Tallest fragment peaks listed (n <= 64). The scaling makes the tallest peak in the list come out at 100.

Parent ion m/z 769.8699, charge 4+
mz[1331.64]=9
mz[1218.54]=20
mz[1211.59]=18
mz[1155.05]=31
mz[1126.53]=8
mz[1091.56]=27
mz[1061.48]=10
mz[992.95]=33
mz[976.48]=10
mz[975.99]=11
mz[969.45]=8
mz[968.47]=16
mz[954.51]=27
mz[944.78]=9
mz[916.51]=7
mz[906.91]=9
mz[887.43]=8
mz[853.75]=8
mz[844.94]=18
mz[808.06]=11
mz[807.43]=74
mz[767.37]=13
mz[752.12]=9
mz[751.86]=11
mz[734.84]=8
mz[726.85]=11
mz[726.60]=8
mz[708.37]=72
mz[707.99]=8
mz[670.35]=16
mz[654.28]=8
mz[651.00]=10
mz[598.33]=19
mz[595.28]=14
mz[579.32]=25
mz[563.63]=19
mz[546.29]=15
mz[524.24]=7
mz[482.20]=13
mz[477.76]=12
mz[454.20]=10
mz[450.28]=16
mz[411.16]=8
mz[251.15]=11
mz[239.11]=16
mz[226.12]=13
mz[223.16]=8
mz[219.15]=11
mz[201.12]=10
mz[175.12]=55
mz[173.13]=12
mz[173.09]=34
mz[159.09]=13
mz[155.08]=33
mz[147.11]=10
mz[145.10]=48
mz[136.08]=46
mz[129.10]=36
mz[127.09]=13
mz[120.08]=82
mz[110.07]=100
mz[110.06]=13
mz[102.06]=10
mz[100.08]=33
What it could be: {"ATAGDTHLGGEDFDNRLVN(deam)HFVEEFKR as its M+1 isotope": "55%", "ATAGDTHLGGEDFDN(deam)RLVNHFVEEFKR as its M+1 isotope": "35%"}
Taxon: Homo sapiens
Fragment matches for the first candidate: 175.12: y(1) | 450.28: y(3) | 579.32: y(4) | 708.37: y(5) | 807.43: y(6) | 954.51: y(7) | 477.76: y(7)^2 | 1091.56: y(8) | 546.29: y(8)^2 | 844.94: y(13)^2 | 563.63: y(13)^3 | 975.99: y(15)^2 | 651.00: y(15)^3 | 1126.53: y(18)^2 | 1155.05: y(19)^2 | 1211.59: y(20)^2 | 808.06: y(20)^3 | 853.75: y(21)^3 | 887.43: y(22)^3 | 944.78: y(24)^3 | 968.47: y(25)^3 | 726.60: y(25)^4 | 751.86: y(26)^4 | 173.09: b(2) | 654.28: b(7) | 767.37: b(8) | 992.95: b(19)^2 | 1061.48: b(20)^2 | 707.99: b(20)^3 | 595.28: y(9)-NH3^2 | 155.08: b(2)-H2O | 226.12: b(3)-H2O | 145.10: a(2) | 223.16: int(HL-CO) | 239.11: int(TH) | 251.15: int(HL) | 102.06: imm E | 110.07: imm H | 120.08: imm F | 726.85: y(25)^4 iso1

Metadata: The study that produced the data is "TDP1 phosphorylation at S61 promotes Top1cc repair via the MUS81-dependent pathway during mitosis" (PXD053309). Taxon: Homo sapiens. Digestion was done with trypsin. The instrument in this experiment was Q Exactive; ions were fragmented by HCD.